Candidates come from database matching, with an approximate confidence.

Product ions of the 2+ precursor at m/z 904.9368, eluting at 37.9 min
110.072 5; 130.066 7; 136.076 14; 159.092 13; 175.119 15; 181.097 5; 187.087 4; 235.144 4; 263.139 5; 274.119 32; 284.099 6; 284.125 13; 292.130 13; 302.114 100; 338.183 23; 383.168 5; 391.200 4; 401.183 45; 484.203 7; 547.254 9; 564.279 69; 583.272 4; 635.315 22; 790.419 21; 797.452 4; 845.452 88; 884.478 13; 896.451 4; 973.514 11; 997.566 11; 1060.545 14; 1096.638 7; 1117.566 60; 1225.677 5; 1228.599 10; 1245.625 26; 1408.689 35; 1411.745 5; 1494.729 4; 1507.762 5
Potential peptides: {"DWVYQGSQPLAPEYR": "99%"}
Modifications: none
Formula: C83H117N21O25
Monoisotopic mass: 1807.8529 Da
Error: +3.4 ppm
Matched intensity: 83%
Cleavages seen: 11 of 14
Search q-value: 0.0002
Precursor neutral mass: 1807.859 Da
Peak labels: 136.076 (immonium Y), 159.092 (immonium W), 175.119 (y1), 235.144 (VY-CO internal), 263.139 (VY internal), 274.119 (a2), 292.130 (YQ internal), 302.114 (b2), 338.183 (y2), 383.168 (b3-H2O), 391.200 (VYQ internal), 401.183 (b3), 547.254 (y4-NH3), 564.279 (y4), 635.315 (y5), 845.452 (y7), 973.514 (y8), 1060.545 (y9), 1117.566 (y10), 1228.599 (y11-NH3), 1245.625 (y11), 1408.689 (y12), 1507.762 (y13)

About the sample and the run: Protein cleavage by trypsin. The instrument used was Q Exactive.